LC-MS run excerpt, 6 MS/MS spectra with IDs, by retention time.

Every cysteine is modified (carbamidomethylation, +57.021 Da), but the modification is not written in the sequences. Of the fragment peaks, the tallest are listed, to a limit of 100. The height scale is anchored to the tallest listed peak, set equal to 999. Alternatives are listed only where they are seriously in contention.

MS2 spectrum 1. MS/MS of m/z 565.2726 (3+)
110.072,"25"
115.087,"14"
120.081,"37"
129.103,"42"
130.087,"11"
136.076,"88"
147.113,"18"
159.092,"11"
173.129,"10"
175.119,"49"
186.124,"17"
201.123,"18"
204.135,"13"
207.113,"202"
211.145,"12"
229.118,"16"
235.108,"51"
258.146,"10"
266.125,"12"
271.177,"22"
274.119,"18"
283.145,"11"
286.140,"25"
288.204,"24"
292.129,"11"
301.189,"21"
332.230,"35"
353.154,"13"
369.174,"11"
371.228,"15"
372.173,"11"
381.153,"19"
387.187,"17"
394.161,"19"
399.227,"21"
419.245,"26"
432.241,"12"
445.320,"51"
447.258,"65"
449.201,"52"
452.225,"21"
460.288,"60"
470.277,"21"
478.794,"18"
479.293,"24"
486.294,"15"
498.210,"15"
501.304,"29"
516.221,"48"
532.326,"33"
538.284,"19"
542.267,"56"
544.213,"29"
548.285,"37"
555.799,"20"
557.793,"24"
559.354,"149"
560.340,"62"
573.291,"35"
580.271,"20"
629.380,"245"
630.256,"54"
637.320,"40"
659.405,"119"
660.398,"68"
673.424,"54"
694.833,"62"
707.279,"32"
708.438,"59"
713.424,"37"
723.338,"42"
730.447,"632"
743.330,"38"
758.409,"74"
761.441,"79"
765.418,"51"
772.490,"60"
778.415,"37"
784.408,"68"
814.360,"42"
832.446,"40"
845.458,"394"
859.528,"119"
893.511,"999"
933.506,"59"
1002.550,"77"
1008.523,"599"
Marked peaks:
| m/z | ion |
|---|---|
| 175.119 | y1 |
| 288.204 | y2 |
| 419.245 | y3 |
| 532.326 | y4 |
| 629.380 | y5 |
| 845.458 | y7 |
| 1008.523 | y8 |
| 573.291 | y9^2 |
| 637.320 | y11^2 |
| 694.833 | y12^2 |
| 271.177 | y2-17 |
| 115.087 | a2 |
| 266.125 | AGH internal |
| 381.153 | DAGH internal |
| 110.072 | imm. H |
| 136.076 | imm. Y |
Interpretation: AAYDAGHYSEPLMLR, probability 0.99
Likely interfering peptide: SFYGLDLGKK (2+), giving y1 147.113, b2 235.108, y3 332.230, y5 560.340, y6 673.424, y7 730.447, y8 893.511

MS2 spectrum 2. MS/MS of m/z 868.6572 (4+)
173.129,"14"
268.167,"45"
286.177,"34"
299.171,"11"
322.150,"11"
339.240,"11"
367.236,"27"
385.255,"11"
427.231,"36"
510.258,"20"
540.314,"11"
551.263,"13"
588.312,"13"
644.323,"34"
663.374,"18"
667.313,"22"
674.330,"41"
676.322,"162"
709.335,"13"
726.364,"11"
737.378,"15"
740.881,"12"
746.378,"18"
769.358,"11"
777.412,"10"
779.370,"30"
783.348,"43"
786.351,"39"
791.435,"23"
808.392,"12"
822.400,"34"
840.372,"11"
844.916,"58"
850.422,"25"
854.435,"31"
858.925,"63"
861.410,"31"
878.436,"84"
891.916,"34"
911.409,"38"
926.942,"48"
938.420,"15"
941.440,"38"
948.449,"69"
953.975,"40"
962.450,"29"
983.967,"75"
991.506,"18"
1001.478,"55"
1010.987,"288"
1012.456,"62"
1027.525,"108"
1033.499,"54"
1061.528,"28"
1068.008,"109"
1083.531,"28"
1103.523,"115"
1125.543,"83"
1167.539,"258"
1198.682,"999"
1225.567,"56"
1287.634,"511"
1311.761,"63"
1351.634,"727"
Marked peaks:
| m/z | ion |
|---|---|
| 510.258 | y4 |
| 769.358 | y6 |
| 941.440 | y8 |
| 1167.539 | y10 |
| 926.942 | y16^2 |
| 962.450 | y17^2 |
| 1010.987 | y18^2 |
| 674.330 | y18^3 |
| 1068.008 | y19^2 |
| 1103.523 | y20^2 |
| 777.412 | b7 |
| 173.129 | a2 |
Interpretation: SLSFQTIDMNEANPAEGDKQKPEATCVTFDK, probability 0.90
Likely interfering peptide: ALTVPELTQQM(ox)FDAR (2+), giving b3 286.177, y6 783.348, y7 911.409, y8 1012.456, y9 1125.543, y11 1351.634

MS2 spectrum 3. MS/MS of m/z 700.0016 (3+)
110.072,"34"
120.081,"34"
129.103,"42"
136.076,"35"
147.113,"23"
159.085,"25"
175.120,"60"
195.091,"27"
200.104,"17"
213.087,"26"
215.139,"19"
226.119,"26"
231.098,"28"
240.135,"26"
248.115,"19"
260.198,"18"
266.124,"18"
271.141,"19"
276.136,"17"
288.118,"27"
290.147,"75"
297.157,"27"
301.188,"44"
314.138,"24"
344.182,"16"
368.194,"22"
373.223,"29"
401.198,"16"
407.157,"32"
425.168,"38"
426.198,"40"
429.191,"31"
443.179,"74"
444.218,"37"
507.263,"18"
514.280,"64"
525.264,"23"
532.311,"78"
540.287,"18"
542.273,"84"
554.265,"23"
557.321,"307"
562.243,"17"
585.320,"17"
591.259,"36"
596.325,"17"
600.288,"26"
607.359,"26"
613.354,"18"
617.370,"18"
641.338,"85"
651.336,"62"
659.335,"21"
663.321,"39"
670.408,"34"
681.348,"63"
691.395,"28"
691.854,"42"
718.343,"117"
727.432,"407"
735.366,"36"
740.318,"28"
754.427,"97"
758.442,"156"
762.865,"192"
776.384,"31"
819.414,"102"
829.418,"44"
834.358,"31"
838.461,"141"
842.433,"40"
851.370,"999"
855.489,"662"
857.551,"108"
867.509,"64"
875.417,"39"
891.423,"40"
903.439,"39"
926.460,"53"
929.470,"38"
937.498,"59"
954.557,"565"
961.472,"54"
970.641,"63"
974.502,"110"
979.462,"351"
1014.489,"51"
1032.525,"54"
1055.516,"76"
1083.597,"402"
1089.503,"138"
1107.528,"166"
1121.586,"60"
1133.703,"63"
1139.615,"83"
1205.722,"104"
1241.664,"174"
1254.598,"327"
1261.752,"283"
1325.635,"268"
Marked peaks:
| m/z | ion |
|---|---|
| 175.120 | y1 |
| 290.147 | y2 |
| 591.259 | y4 |
| 851.370 | y6 |
| 979.462 | y7 |
| 1107.528 | y8 |
| 554.265 | y8^2 |
| 1254.598 | y9 |
| 1325.635 | y10 |
| 663.321 | y10^2 |
| 762.865 | y12^2 |
| 819.414 | y13^2 |
| 231.098 | b2 |
| 834.358 | y6-17 |
| 1089.503 | y8-18 |
| 718.343 | y11-18^2 |
| 875.417 | y14-17^2 |
| 213.087 | b2-18 |
| 314.138 | b3-18 |
| 443.179 | b4-18 |
| 271.141 | AQA internal |
| 344.182 | TEL internal |
| 120.081 | imm. F |
| 136.076 | imm. Y |
Interpretation: ETTELAQAFQKPYWDDR, probability 0.99

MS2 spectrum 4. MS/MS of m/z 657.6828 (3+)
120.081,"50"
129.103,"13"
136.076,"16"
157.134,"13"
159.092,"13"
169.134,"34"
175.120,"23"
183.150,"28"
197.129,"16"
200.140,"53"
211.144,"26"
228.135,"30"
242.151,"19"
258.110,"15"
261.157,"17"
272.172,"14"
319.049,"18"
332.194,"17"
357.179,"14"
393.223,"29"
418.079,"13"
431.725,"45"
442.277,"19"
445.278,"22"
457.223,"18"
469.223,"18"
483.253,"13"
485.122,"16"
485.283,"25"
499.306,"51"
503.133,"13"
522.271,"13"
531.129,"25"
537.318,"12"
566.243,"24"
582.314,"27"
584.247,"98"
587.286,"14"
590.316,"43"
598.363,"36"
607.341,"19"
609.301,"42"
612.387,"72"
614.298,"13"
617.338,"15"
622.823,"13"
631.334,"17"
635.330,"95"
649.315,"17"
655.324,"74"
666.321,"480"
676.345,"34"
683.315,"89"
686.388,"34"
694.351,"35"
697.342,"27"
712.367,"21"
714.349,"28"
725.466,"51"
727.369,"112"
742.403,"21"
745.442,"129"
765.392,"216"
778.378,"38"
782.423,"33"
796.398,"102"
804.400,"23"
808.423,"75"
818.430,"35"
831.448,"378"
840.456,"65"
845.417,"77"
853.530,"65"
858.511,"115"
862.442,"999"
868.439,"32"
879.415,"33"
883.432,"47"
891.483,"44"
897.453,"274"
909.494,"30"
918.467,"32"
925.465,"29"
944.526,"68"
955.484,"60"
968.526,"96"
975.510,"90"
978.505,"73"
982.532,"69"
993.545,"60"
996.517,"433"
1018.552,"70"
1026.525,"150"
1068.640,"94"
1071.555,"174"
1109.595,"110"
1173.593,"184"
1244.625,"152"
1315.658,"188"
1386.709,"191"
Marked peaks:
| m/z | ion |
|---|---|
| 175.120 | y1 |
| 393.223 | y3 |
| 522.271 | y4 |
| 609.301 | y5 |
| 666.321 | y6 |
| 765.392 | y7 |
| 862.442 | y8 |
| 431.725 | y8^2 |
| 782.423 | b7 |
| 897.453 | b8 |
| 996.517 | b9 |
| 1109.595 | b10 |
| 845.417 | y8-17 |
| 617.338 | b6-18 |
| 978.505 | b9-18 |
| 968.526 | a9 |
| 169.134 | PV-28 internal |
| 183.150 | LP-28 internal |
| 197.129 | PV internal |
| 211.144 | LP internal |
| 469.223 | PSHF internal |
| 584.247 | PSHFD internal |
| 683.315 | PSHFDV internal |
| 120.081 | imm. F |
Interpretation: LSLPSHFDVLPVGSEAFR, probability 0.99
Likely interfering peptide: NLAGEVAAAFADIHGEEKK (3+), giving b2 228.135, y5 590.316, y7 840.456, y8 955.484, y9 1026.525, y10 1173.593, y11 1244.625, y13 1386.709

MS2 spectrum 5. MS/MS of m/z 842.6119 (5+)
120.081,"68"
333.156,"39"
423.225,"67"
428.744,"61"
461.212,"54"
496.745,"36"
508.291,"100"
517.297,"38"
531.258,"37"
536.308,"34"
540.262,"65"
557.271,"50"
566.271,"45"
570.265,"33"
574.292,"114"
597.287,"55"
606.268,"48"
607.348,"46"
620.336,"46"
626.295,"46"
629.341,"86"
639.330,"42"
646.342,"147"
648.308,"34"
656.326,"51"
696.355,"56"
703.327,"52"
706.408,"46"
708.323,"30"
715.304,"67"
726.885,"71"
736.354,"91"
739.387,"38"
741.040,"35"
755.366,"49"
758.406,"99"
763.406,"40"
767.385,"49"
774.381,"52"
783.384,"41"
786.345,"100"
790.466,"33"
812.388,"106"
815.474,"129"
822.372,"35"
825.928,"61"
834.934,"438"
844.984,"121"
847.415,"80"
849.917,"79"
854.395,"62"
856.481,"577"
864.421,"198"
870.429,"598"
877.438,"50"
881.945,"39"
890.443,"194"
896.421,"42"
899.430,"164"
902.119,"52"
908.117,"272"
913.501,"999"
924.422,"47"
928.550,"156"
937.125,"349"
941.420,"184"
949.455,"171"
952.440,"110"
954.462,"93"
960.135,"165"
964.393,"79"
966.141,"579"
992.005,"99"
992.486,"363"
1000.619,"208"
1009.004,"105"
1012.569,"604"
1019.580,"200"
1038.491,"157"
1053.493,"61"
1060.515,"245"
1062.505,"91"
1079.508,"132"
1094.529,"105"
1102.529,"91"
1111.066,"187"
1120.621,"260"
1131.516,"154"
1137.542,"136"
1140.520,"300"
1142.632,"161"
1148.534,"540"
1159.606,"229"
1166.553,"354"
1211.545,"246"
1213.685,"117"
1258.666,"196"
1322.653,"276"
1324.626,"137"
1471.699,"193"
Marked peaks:
| m/z | ion |
|---|---|
| 423.225 | y3 |
| 536.308 | y4 |
| 607.348 | y5 |
| 706.408 | y6 |
| 1019.580 | y9 |
| 1120.621 | y10 |
| 629.341 | y11^2 |
| 834.934 | y15^2 |
| 992.005 | y17^2 |
| 1060.515 | y18^2 |
| 1111.066 | y19^2 |
| 741.040 | y19^3 |
| 870.429 | y23^3 |
| 908.117 | y24^3 |
| 937.125 | y25^3 |
| 966.141 | y26^3 |
| 508.291 | b5 |
| 763.406 | b8 |
| 877.438 | b10 |
| 992.486 | b11 |
| 496.745 | b11^2 |
| 1079.508 | b12 |
| 540.262 | b12^2 |
| 1166.553 | b13 |
| 620.336 | y11-18^2 |
| 825.928 | y15-18^2 |
| 890.443 | y16-17^2 |
| 1102.529 | y19-17^2 |
| 531.258 | b12-18^2 |
| 1148.534 | b13-18 |
| 648.308 | b14-18^2 |
| 120.081 | imm. F |
Interpretation: GSLLHPSAGGDSSFSSLSSDVTHWQPNAEHTAEIVALFEK, probability 0.99

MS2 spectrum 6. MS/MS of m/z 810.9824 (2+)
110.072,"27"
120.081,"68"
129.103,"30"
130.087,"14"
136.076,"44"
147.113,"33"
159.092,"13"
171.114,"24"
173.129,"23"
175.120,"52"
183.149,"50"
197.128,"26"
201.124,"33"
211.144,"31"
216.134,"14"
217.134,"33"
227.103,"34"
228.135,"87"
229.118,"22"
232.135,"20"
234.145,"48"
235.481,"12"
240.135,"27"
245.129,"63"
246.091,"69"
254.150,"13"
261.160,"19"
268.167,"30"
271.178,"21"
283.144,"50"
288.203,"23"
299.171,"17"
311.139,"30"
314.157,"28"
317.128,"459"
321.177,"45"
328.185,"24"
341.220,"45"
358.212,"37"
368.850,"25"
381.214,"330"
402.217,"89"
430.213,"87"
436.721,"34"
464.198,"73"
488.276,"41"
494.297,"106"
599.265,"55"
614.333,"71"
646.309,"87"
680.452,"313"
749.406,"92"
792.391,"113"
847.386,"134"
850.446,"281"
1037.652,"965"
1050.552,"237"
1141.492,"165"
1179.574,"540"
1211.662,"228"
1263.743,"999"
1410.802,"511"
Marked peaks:
| m/z | ion |
|---|---|
| 175.120 | y1 |
| 288.203 | y2 |
| 680.452 | y6 |
| 1037.652 | y9 |
| 1263.743 | y11 |
| 1410.802 | y12 |
| 211.144 | b2 |
| 358.212 | b3 |
| 271.178 | y2-17 |
| 183.149 | a2 |
| 197.128 | PV internal |
| 217.134 | PF-28 internal |
| 227.103 | PE internal |
| 245.129 | PF internal |
| 261.160 | FL internal |
| 120.081 | imm. F |
Interpretation: LPFPEPFLPVPVLR, probability 0.90

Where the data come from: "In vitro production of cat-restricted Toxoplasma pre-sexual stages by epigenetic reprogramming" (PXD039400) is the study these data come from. Organisms in this study: Homo sapiens and Toxoplasma gondii RH. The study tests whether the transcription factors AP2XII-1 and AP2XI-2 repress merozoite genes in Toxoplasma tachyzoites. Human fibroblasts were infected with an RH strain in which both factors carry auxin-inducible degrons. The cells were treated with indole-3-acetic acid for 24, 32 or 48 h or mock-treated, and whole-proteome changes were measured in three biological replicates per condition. The sample: strain: RH AP2XII-1 mAID / AP2XI-2 mAID; material: infected human foreskin fibroblast cells; genotype: AP2XII-1 and AP2XI-2 conditional double knockdown (auxin-inducible degron); treatment: indole-3-acetic acid (AP2 depletion); time: 48 h; medium: DMEM with 10% fetal bovine serum. The proteins had been digested by trypsin. Spectra from Q Exactive HF.